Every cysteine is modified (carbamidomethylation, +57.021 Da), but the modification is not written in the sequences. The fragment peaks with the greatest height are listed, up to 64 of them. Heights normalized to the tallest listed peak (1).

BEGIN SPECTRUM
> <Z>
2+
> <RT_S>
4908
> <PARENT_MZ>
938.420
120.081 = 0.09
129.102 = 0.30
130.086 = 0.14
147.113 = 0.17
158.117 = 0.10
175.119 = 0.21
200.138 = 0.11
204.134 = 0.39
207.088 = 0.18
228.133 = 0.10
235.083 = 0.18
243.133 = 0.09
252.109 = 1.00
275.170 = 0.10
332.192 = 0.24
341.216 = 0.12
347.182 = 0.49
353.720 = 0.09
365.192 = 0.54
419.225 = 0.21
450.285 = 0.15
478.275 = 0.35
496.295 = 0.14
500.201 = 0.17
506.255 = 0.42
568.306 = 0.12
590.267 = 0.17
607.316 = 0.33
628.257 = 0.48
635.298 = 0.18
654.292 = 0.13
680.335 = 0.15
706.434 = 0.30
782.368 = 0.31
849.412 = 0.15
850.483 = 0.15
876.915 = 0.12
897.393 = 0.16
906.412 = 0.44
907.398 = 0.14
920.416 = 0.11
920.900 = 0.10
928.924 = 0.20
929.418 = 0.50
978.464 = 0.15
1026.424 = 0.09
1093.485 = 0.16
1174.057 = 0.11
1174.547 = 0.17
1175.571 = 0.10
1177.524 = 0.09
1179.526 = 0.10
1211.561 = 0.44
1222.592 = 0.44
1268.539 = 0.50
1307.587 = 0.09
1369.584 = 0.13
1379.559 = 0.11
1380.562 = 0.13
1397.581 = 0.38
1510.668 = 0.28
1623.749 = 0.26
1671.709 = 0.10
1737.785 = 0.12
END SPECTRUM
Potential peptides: {"HNLLEGGQEDFESSGAGK with an M+1 precursor": "probable, 90%"}
Modifications: none | Elemental formula: C78H119N23O31 | Calculated monoisotopic mass: 1873.8442 Da | Intensity explained: 66% | Neutral mass: 1874.825 Da (M+1 peak) | Order not shown by the fragments: G6-Q8
Explained peaks:
120.081: immonium F
129.102: y1-H2O
130.086: y1-NH3
147.113: y1
200.138: internal NL-CO
204.134: y2
228.133: internal NL
235.083: b2-NH3
243.133: internal LE
252.109: b2
275.170: y3
332.192: y4
341.216: internal NLL
347.182: b3-H2O
365.192: b3
419.225: y5
450.285: a4
478.275: b4
506.255: y6
607.316: b5
635.298: y7
782.368: y8
849.412: b8
897.393: y9
928.924: p-H2O 2+
929.418: p-NH3 2+
978.464: b9
1026.424: y10
1093.485: b10
1268.539: y13
1369.584: b12
1379.559: y14-H2O
1380.562: y14-NH3
1397.581: y14
1510.668: y15
1623.749: y16
1671.709: b16
1737.785: y17

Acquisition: The sample originates from Homo sapiens. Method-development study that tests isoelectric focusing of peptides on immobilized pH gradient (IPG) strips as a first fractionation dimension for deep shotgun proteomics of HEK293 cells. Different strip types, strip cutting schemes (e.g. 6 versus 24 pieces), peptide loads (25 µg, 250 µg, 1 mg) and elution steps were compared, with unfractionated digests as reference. Sample details: run type: fraction series; strain: HEK293; material: cells; dose: 250 µg peptide; fraction: 03. Fragmentation by HCD.